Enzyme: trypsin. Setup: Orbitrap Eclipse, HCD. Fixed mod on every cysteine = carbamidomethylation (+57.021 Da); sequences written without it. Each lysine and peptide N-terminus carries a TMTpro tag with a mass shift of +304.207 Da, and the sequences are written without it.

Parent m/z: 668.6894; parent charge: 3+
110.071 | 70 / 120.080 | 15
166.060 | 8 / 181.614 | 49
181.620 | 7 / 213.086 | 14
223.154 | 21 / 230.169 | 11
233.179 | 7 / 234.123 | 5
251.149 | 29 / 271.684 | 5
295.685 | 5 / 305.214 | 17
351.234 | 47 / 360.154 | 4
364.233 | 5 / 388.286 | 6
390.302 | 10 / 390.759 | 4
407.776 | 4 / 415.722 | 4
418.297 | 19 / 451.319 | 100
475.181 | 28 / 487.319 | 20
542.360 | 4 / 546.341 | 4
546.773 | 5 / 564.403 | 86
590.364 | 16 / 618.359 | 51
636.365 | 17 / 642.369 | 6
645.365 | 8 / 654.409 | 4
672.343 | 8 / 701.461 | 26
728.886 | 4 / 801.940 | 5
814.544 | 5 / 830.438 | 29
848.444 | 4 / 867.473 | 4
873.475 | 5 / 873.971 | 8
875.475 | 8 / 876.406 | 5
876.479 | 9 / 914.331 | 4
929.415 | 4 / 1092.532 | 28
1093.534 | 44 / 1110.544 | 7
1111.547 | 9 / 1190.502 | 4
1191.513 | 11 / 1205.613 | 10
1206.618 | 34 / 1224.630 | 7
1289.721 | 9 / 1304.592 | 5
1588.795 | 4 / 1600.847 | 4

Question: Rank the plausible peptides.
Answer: IS[+79.9663]MPDFDLHLK - near certain, 99%

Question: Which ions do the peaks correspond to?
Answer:
451.32 → y1
564.40 → y2
110.07 → imm H
618.36 → b3-H3PO4
351.23 → y3^2
251.15 → internal LH
830.44 → b5-H3PO4
475.18 → internal PDFD
1092.53 → b7-H3PO4
701.46 → y3
223.15 → internal LH-CO
487.32 → b2-H3PO4
418.30 → b1
305.21 → intact tag
120.08 → imm F
213.09 → internal PD
390.30 → a1
1205.61 → b8-H3PO4
814.54 → y4
364.23 → internal LHL
1190.50 → b7
407.78 → y4^2
360.15 → internal PDF

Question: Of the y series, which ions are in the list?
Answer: y1, y2, y3 and y4.

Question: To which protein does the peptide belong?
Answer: Neuroblast differentiation-associated protein AHNAK (AHNAK, Q09666), residues 2579 to 2589.